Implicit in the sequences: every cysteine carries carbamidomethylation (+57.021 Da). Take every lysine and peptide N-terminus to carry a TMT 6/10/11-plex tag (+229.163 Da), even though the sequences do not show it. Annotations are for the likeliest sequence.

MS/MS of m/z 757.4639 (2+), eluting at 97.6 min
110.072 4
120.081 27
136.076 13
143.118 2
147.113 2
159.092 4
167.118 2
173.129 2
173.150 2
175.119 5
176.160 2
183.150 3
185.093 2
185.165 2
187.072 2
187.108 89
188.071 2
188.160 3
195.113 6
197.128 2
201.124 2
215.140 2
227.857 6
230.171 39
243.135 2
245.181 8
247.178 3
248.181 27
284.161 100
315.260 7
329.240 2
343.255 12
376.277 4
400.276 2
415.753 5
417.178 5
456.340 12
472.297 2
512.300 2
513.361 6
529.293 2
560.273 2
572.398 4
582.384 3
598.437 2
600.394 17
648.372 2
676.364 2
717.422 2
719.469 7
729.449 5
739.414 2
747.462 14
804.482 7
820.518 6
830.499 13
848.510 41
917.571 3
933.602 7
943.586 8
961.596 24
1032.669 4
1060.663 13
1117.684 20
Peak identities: [(187.108, "y2"), (284.161, "y3"), (343.255, "b1"), (456.340, "b2"), (513.361, "b3"), (600.394, "b4"), (747.462, "b5"), (848.510, "b6"), (961.596, "b7"), (1060.663, "b8"), (1117.684, "b9"), (582.384, "b4-H2O"), (729.449, "b5-H2O"), (830.499, "b6-H2O"), (943.586, "b7-H2O"), (315.260, "a1"), (572.398, "a4"), (719.469, "a5"), (820.518, "a6"), (933.602, "a7"), (1032.669, "a8"), (167.118, "int. PP-CO"), (195.113, "int. PP"), (197.128, "int. TL-H2O"), (215.140, "int. TL"), (120.081, "imm F"), (230.171, "cleaved tag")]
Proposed peptide: LLGSFTLVGIPPA (0.99)
Modified residues: only the fixed ones
Calculated mass: 1512.9119 Da
Intensity explained: 77%
Species: Drosophila melanogaster
Order not shown by the fragments: P12-A13

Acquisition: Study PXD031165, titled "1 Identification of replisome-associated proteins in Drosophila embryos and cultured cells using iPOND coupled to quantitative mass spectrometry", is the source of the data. Source species: Drosophila melanogaster. Recorded for this sample: extract: iPOND streptavidin pull-down of EdU-labelled nascent chromatin; multiplexed conditions: EdU pulse and thymidine chase replicates. Protease: trypsin. Peptide fragmentation: HCD.